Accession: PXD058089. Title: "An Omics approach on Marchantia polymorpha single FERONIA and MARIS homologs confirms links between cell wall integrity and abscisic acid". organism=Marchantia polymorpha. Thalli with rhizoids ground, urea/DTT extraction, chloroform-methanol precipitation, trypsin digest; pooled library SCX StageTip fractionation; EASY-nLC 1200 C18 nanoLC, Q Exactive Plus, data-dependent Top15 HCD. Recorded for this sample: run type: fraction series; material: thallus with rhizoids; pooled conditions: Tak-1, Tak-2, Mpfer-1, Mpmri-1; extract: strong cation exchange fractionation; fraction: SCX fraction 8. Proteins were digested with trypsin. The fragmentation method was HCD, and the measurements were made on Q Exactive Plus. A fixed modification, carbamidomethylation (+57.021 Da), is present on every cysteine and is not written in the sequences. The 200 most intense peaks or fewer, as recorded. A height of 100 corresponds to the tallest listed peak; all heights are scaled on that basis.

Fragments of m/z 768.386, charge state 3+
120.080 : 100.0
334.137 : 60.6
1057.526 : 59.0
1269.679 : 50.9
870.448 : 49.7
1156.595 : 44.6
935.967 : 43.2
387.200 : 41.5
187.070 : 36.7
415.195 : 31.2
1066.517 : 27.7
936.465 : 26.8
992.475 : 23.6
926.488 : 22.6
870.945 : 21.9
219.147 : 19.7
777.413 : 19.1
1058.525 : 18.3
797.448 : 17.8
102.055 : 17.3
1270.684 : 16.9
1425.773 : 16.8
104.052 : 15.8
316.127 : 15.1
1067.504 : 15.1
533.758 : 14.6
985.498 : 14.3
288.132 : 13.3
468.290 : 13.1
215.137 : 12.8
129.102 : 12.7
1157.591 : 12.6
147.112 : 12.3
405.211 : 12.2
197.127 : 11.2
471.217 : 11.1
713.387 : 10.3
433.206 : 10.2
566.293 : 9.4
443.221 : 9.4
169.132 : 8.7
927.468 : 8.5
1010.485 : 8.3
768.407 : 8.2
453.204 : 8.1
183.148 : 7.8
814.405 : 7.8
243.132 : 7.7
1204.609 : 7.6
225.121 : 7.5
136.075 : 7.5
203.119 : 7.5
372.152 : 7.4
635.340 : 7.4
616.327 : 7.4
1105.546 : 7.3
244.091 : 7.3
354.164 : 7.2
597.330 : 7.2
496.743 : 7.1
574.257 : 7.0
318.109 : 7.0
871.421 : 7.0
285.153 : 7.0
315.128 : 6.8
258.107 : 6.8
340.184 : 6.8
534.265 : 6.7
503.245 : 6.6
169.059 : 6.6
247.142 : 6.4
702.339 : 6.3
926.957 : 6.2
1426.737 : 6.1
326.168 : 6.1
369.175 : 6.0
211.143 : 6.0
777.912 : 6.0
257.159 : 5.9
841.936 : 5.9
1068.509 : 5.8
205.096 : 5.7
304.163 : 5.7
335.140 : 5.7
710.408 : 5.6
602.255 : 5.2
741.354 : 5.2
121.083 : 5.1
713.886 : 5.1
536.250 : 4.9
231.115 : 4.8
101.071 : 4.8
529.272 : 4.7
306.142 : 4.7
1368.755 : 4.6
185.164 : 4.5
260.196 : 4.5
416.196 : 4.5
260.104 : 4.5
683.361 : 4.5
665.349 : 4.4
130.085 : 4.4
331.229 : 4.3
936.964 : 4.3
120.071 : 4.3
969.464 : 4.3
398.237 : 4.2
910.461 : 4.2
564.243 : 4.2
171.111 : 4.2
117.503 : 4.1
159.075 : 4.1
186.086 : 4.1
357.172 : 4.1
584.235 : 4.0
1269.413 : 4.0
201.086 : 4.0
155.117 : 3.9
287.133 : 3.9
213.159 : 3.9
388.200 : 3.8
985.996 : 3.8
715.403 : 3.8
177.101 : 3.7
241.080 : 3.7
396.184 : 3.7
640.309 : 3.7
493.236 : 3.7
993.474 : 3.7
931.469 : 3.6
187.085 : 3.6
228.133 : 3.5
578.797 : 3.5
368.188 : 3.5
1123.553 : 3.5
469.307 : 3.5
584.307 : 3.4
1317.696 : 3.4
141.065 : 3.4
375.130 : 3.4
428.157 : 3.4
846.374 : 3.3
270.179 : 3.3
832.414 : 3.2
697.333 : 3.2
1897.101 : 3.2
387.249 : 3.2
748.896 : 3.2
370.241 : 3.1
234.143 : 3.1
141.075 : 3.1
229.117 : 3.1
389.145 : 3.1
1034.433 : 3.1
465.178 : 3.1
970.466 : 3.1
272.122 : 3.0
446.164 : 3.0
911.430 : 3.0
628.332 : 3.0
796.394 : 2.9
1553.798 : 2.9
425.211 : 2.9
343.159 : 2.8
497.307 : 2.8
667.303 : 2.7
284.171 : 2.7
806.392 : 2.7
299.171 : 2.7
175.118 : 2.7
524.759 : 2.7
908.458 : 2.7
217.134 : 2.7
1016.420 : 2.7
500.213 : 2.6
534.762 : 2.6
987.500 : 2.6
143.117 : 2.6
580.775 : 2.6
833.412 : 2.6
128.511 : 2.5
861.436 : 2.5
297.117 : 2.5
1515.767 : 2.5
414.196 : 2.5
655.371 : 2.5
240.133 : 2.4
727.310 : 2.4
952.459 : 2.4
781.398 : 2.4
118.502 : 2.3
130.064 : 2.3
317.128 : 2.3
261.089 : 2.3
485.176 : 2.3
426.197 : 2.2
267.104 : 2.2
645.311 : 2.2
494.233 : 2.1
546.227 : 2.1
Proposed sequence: EGFVMGEGAGVLVMESLEHALK (prob. 0.99)
PTMs: none; Chemical formula: C101H163N25O32S2; Bond coverage: 20 of 21; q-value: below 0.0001; Protein: 3-oxoacyl-[acyl-carrier-protein] synthase I, chloroplastic (AXG93_1200s1550, A0A176WKY2); Precursor neutral mass: 2302.136 Da; Order not fixed by the main ion series: E1-G2
Interpreted peaks: 102.055 [a1], 104.052 [Imm-M], 120.080 [Imm-F], 121.083 [Imm-F isotope], 129.102 [y1-H2O], 130.085 [y1-NH3], 147.112 [y1], 159.075 [a2], 169.059 [b2-H2O], 177.101 [int GF-CO], 185.164 [int VL-CO], 186.086 [int GAG], 187.070 [b2], 203.119 [int VM-CO], 205.096 [int GF], 213.159 [int VL], 215.137 [int LE-CO], 219.147 [int FV-CO], 225.121 [int LE-H2O], 228.133 [int AGV], 231.115 [int VM], 243.132 [int LE], 244.091 [int GEG], 247.142 [int FV], 258.107 [int EGA], 260.196 [y2], 261.089 [int ME], 267.104 [int EH], 270.179 [int GVL], 285.153 [int GAGV], 299.171 [y5 2+], 304.163 [int GFV], 306.142 [a3], 315.128 [int GEGA], 316.127 [b3-H2O], 317.128 [b3-H2O isotope], 318.109 [int MGE], 331.229 [y3], 334.137 [b3], 335.140 [b3 isotope], 375.130 [int MGEG], 405.211 [a4], 415.195 [b4-H2O], 416.196 [b4-H2O isotope], 433.206 [b4], 468.290 [y4], 529.272 [y9 2+], 536.250 [a5], 546.227 [b5-H2O], 564.243 [b5], 578.797 [y10 2+], 597.330 [y5], 635.340 [y11 2+], 710.408 [y6], 713.387 [y13 2+], 713.886 [y13 2+ isotope], 748.896 [y14 2+], 777.413 [y15 2+], 777.912 [y15 2+ isotope], 797.448 [y7], 841.936 [y16 2+], 861.436 [y17-H2O 2+], 870.448 [y17 2+], 870.945 [y17 2+ isotope], 926.488 [y8], 926.957 [y18-H2O 2+], 935.967 [y18 2+], 936.465 [y18 2+ isotope], 936.964 [y18 2+ 2nd isotope], 985.498 [y19 2+], 985.996 [y19 2+ isotope], 1057.526 [y9], 1058.525 [y9 isotope], 1156.595 [y10], 1157.591 [y10 isotope], 1269.679 [y11], 1270.684 [y11 isotope], 1368.755 [y12], 1425.773 [y13]